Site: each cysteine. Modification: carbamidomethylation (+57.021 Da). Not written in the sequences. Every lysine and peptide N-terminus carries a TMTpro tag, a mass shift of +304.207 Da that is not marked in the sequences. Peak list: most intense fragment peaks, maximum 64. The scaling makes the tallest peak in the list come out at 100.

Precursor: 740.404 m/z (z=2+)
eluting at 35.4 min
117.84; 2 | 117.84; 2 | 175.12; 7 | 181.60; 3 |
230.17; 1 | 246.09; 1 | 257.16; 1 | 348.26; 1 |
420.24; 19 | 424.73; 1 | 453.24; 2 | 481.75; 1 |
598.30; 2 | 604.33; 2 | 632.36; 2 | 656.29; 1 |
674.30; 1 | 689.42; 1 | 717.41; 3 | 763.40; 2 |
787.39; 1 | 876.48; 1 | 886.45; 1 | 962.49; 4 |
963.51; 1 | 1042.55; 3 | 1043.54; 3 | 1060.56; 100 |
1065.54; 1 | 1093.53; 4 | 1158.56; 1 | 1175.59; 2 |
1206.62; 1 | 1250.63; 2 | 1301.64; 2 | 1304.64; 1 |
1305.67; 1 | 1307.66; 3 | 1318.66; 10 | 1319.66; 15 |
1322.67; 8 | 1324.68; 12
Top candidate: DPSIMGGMIVR, probability 99%
Intensity explained: 67% | Bonds covered: 9 of 10 | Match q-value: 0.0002 | Protein: ATP synthase peripheral stalk subunit OSCP, mitochondrial (Atp5po, Q9DB20) | Position in protein: 178-188 | Precursor neutral mass: 1478.793 Da | Peptide ends: one end was not made by the enzyme
Matched peaks: 175.12 is y1 | 246.09 is int MGG | 257.16 is y2-17 | 420.24 is b1 | 604.33 is b3 | 632.36 is y6 | 689.42 is a4 | 717.41 is b4 | 763.40 is y7 | 876.48 is y8 | 962.49 is b7 | 963.51 is y9 | 1042.55 is y10-18 | 1043.54 is y10-17 | 1060.56 is y10 | 1065.54 is a8 | 1093.53 is b8 | 1206.62 is b9

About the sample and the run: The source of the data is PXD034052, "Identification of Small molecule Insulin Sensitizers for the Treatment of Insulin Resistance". Source species: Mus musculus. Recorded for this sample: multiplex: pooled TMTpro-16plex channels of mixed experimental conditions. Protein cleavage by trypsin. Instrument used: Orbitrap Eclipse. Fragmentation used: HCD.